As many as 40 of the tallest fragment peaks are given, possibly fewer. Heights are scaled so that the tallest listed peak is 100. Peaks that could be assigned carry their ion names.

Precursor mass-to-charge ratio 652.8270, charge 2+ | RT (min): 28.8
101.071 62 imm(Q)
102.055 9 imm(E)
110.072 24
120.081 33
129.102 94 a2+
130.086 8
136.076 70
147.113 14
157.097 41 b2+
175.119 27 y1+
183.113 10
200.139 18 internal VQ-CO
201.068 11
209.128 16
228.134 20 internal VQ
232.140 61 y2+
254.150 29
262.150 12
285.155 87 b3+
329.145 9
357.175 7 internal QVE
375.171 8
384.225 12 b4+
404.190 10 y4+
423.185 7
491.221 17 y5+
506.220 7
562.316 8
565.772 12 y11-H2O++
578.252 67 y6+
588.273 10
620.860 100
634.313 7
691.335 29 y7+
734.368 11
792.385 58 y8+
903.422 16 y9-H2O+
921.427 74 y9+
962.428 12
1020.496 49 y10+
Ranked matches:
- GVQVETISSGDGR (prob. 99%)
Modified residues: none
Formula: C52H89N17O22
Calculated monoisotopic mass: 1303.6368 Da
Precursor error: +2.0 ppm
Explained intensity: 65%
Protein match: Peptidyl-prolyl cis-trans isomerase FKBP1A (Fkbp1a, Q62658)
Residues: 2-14
Species: Rattus norvegicus
Measured neutral mass: 1303.639 Da
Order not shown by the fragments: G1-V2, G10-D11

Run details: In terms of species, the sample is from Rattus norvegicus. Conditions of this sample: material: cardiac mitochondria; treatment: ex vivo ischemia-reperfusion; medium: hyperglycemic Krebs-Henseleit buffer. Digestion enzyme: trypsin. The mass spectrometer used for acquisition was Q Exactive HF.